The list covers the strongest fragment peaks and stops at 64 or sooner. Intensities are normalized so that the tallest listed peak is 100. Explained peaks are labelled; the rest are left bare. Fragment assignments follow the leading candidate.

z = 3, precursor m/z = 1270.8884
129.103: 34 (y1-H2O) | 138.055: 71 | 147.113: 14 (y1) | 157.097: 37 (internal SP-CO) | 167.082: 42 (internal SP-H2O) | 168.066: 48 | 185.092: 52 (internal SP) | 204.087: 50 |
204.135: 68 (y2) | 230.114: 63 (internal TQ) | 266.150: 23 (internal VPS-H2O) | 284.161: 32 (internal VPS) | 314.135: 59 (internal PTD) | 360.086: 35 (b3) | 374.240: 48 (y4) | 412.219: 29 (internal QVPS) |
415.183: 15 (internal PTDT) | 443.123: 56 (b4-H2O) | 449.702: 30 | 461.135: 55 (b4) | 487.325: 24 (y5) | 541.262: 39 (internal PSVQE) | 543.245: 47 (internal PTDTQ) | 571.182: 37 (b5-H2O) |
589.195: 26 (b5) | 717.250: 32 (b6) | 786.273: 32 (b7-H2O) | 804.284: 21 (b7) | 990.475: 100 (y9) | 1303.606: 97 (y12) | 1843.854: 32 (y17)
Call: C[+39.9949]SETQQSFSNSSPTDTQVPSVQEPSEPDC[+57.0215]MLGIGK
Estimated confidence: low, 40%
Could also be: other (low, 60%)
Measured neutral mass: 3809.643 Da

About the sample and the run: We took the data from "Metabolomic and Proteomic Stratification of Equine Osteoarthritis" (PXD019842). Sampled organism(s): Equus caballus. The digest was prepared with trypsin. The instrument used was Q Exactive.